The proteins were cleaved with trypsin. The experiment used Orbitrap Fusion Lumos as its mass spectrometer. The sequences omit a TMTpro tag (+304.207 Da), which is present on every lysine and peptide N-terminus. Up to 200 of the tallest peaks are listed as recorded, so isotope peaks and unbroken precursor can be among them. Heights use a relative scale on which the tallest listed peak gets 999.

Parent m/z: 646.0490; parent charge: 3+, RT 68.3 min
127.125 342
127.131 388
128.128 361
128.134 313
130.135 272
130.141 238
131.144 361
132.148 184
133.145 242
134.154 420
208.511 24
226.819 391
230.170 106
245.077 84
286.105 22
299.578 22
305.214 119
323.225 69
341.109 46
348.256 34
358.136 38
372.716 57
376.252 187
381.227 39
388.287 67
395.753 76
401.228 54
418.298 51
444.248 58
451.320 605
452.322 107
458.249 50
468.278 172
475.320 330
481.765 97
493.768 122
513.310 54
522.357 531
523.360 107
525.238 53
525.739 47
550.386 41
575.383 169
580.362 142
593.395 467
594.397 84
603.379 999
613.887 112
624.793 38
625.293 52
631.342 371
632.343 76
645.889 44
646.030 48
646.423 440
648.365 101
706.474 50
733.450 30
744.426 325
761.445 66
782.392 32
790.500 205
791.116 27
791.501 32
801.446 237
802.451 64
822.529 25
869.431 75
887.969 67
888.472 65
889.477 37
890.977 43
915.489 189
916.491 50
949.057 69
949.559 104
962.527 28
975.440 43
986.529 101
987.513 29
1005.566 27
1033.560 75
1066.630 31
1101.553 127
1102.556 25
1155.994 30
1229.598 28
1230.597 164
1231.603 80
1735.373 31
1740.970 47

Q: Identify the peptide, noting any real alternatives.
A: GAGTGLSGGALPLEK [98%]

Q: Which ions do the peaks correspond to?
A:
451.320 y1
134.154 reporter ion
127.131 reporter ion
128.128 reporter ion
131.144 reporter ion
127.125 reporter ion
128.134 reporter ion
130.135 reporter ion
133.145 reporter ion
130.141 reporter ion
790.500 y4
132.148 reporter ion
580.362 y2
305.214 tag ion
452.322 y1 iso1
648.365 b5
395.753 y4^2+
1033.560 b10
761.445 b6
791.501 y4 iso1
733.450 a6
962.527 b9
1005.566 a10
Likely also present: YYLGNADEIAAK [z=3] - y2 522.357, y3 593.395, b2 631.342, y4 706.474, b3 744.426, b4 801.446, b5 915.489, b6 986.529, b7 1101.553, b8 1230.597